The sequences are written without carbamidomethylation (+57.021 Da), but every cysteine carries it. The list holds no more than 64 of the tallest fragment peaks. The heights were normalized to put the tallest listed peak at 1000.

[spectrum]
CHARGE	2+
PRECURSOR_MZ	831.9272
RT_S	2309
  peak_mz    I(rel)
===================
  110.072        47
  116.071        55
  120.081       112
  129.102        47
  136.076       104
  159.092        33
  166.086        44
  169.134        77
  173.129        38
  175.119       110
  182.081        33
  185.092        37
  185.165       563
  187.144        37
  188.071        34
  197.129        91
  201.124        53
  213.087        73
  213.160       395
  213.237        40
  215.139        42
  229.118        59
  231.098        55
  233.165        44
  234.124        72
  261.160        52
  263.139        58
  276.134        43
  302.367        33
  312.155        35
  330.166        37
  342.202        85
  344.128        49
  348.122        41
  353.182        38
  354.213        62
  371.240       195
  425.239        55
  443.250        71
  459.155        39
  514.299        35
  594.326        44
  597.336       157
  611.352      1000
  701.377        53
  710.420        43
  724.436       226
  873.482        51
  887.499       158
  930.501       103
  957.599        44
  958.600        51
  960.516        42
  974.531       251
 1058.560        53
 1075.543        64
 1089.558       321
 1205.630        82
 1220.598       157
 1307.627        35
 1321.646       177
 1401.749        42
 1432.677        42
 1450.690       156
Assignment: LVETMDSYIPE(+14.02)PVR (confidence 0.90)
PTMs: methylation on E11; Elemental formula: C74H119N17O24S; Calculated mass: 1661.8335 Da; Cleavages seen: 11 of 13; Source protein: Elongation factor Tu (tuf1, Q5ZYP5); Residues: 194-207; Precursor neutral mass: 1661.840 Da
Explained peaks: 175.119 y1 | 371.240 y3 | 514.299 y4 | 611.352 y5 | 724.436 y6 | 887.499 y7 | 974.531 y8 | 1089.558 y9 | 1220.598 y10 | 1321.646 y11 | 1450.690 y12 | 213.160 b2 | 342.202 b3 | 443.250 b4 | 354.213 y3-NH3 | 594.326 y5-NH3 | 1432.677 y12-H2O | 425.239 b4-H2O | 185.165 a2 | 169.134 PV-CO internal | 197.129 PV internal | 201.124 VE-CO internal | 213.087 ET-H2O internal | 229.118 VE internal | 231.098 ET internal | 312.155 VET-H2O internal | 330.166 VET internal | 348.122 TMD internal | 136.076 imm(Y)

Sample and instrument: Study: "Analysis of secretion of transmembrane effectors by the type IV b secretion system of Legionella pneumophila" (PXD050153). organism=Legionella pneumophila. Protein digestion was performed with trypsin. The measurements used Q Exactive as the mass spectrometer and HCD for fragmentation.